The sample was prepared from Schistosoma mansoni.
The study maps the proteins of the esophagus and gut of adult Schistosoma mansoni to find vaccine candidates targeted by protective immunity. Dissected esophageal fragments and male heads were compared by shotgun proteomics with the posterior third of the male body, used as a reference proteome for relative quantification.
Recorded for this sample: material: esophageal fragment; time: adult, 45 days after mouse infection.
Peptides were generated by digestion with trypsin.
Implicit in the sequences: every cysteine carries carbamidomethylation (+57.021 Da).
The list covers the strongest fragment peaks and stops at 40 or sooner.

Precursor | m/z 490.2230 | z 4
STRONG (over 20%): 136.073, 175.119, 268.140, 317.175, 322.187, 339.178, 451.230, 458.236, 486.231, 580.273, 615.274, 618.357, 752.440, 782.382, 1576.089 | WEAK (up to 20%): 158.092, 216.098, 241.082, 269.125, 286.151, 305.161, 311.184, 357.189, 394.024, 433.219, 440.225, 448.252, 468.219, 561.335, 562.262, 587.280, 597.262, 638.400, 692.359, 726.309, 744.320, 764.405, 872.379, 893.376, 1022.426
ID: ERAEEEWREYEEFR, near certain
PTMs: none; Molecular formula: C85H120N24O30; Mass error: +1.4 ppm; Matched intensity: 68%; Bonds covered: 10 of 13; Order not shown by the fragments: E1-R2, W7-R8, E9-Y10
Interpreted peaks: y1 175.119, y2 322.187, y3 451.230, y4 580.273, y6 872.379, b2 286.151, b3 357.189, b4 486.231, b5 615.274, b6 744.320, y1-17 158.092, y2-17 305.161, y3-18 433.219, y4-18 562.262, b2-18 268.140, b2-17 269.125, b3-18 339.178, b4-18 468.219, b5-18 597.262, b6-18 726.309, a4 458.236, a5 587.280, imm Y 136.073
Probably mixed in: SIRPAINVGLSVSR, charge 3, m/z 490.29; its peaks: y4 448.252, y5 561.335, y6 618.357, b6 638.400, b7 752.440